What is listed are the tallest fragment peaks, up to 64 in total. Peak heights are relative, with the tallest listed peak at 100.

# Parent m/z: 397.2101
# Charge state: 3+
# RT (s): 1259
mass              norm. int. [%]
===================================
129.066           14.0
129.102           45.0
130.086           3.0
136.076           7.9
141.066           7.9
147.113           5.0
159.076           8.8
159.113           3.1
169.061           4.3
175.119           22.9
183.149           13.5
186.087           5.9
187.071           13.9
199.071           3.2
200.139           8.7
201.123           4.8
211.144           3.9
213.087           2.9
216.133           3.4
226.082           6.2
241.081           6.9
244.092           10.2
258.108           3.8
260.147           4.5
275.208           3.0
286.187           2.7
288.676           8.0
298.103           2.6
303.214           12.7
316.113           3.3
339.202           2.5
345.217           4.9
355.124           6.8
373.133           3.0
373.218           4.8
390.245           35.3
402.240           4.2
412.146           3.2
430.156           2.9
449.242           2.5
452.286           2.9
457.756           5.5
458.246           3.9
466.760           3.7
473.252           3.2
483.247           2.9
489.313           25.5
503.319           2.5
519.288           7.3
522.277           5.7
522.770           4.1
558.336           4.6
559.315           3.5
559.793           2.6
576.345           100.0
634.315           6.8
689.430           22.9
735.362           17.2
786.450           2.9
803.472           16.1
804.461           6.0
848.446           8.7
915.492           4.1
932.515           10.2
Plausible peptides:
  AGQ[Deamidated]ENISVSKR: 99%
PTMs: deamidation on Q3 | Share of listed intensity explained: 68% | Source protein: Sodium/potassium-transporting ATPase subunit alpha-2 (ATP1A2, P50993) | Residues: 433-443 | Organism: Homo sapiens
Peak identities: b2 at 129.066, int(GQ[Deamidated]-CO) at 159.076, y1 at 175.119, int(GQ[Deamidated]) at 187.071, int(IS) at 201.123, int(SK) at 216.133, int(EN-H2O) at 226.082, b3-NH3 at 241.081, int(EN) at 244.092, b3 at 258.108, y2-NH3 at 286.187, y5^2+ at 288.676, int(GQ[Deamidated]E-H2O) at 298.103, y2 at 303.214, int(GQ[Deamidated]E) at 316.113, y6^2+ at 345.217, int(Q[Deamidated]EN-H2O) at 355.124, int(Q[Deamidated]EN) at 373.133, y3-NH3 at 373.218, y3 at 390.245, y7^2+ at 402.240, int(GQ[Deamidated]EN) at 430.156, y8-H2O^2+ at 457.756, y8-NH3^2+ at 458.246, y8^2+ at 466.760, y4 at 489.313, y9-H2O^2+ at 522.277, y9-NH3^2+ at 522.770, y5-H2O at 558.336, y5-NH3 at 559.315, y10^2+ at 559.793, y5 at 576.345, y6 at 689.430, y7-NH3 at 786.450, y7 at 803.472, y8-NH3 at 915.492, y8 at 932.515

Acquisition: Species sampled: Homo sapiens. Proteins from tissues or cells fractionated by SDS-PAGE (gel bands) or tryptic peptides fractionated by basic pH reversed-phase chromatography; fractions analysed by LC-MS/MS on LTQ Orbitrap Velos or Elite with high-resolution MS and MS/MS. The sample: clinical group: histologically normal; time: adult; material: frontal cortex; extract: basic reversed-phase peptide fractionation; method: basic reversed-phase fractionation, LTQ Orbitrap Elite; fraction: 05. For digestion, trypsin was used. Fragmentation | HCD.